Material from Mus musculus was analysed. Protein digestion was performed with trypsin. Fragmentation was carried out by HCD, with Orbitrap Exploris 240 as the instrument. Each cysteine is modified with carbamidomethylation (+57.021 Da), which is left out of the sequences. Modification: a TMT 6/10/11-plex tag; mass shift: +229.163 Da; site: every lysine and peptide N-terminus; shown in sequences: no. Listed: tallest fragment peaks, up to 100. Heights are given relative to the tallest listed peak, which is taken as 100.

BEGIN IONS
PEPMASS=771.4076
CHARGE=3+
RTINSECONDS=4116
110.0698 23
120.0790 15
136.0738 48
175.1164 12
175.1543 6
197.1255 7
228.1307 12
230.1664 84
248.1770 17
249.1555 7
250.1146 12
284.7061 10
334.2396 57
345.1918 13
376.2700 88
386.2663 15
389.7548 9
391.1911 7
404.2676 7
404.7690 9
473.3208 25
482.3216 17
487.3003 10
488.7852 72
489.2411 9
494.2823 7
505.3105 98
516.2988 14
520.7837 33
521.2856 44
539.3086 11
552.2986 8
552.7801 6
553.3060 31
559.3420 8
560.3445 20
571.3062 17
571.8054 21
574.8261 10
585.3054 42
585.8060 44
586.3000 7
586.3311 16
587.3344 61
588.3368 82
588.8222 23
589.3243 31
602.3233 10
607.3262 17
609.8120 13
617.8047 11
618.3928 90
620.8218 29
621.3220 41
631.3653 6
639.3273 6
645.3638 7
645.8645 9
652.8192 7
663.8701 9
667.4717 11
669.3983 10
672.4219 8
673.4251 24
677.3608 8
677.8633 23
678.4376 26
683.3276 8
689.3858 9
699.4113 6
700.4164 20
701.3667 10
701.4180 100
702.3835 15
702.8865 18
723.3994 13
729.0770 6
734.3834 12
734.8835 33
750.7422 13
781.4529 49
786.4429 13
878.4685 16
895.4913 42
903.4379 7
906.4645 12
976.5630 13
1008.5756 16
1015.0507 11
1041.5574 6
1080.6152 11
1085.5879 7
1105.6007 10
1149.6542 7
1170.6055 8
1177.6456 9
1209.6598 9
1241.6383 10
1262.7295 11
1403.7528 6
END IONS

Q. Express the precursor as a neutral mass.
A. (m/z − 1.00728) × 3 = 2311.201 Da.

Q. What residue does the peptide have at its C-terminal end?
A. Lysine, written K.

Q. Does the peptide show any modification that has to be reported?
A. Reportable modification: yes; oxidation on M5 and oxidation on M6.

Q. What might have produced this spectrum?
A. RLPVM[Oxidation]M[Oxidation]DEALNYLEK (99%)

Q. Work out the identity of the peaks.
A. 376.2700 y1 | 505.3105 y2 | 618.3928 y3 | 781.4529 y4 | 895.4913 y5 | 1008.5756 y6 | 386.2663 b1 | 552.7801 b7^2 | 652.8192 b9^2 | 487.3003 y2-H2O | 878.4685 y5-NH3 | 482.3216 b2-NH3 | 678.4376 b4-NH3 | 391.1911 int LNY | 136.0738 imm Y | 230.1664 cleaved tag

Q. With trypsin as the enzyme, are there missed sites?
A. Cleavage was missed after R1, for a total of 1.